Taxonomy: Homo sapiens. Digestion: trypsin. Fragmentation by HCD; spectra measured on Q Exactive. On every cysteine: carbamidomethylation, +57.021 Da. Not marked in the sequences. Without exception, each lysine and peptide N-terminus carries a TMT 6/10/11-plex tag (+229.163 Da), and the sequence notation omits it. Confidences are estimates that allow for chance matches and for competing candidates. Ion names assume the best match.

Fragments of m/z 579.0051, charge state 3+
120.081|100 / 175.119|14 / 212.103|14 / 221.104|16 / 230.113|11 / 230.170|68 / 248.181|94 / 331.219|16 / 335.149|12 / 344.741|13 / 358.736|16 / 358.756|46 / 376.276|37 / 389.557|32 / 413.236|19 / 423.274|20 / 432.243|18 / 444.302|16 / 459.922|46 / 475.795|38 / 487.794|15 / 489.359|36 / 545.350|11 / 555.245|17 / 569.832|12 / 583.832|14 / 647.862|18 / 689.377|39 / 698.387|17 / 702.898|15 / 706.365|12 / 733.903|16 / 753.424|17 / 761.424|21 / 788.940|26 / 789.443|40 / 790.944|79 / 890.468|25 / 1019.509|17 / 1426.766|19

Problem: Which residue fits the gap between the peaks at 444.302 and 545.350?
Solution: Between the peaks lies a gap of 101.048, matching threonine (T), for which the residue mass is 101.048.

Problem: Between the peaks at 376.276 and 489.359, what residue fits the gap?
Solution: Delta = 113.083; match: leucine or isoleucine (L/I) (residue mass 113.084).

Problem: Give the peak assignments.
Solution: y1 (376.276) | y2 (489.359) | y4++ (358.756) | y5++ (423.274) | y6++ (487.794) | y10++ (702.898) | b1 (331.219) | b2 (444.302) | b3 (545.350) | b5 (761.424) | b6 (890.468) | b7 (1019.509) | intact tag (230.170)

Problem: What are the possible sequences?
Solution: TLTSEEEARLK
Estimated probability: 99%
Could also be: none close

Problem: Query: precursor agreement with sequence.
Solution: Compared with the calculated m/z (579.0049), the error amounts to +0.3 ppm.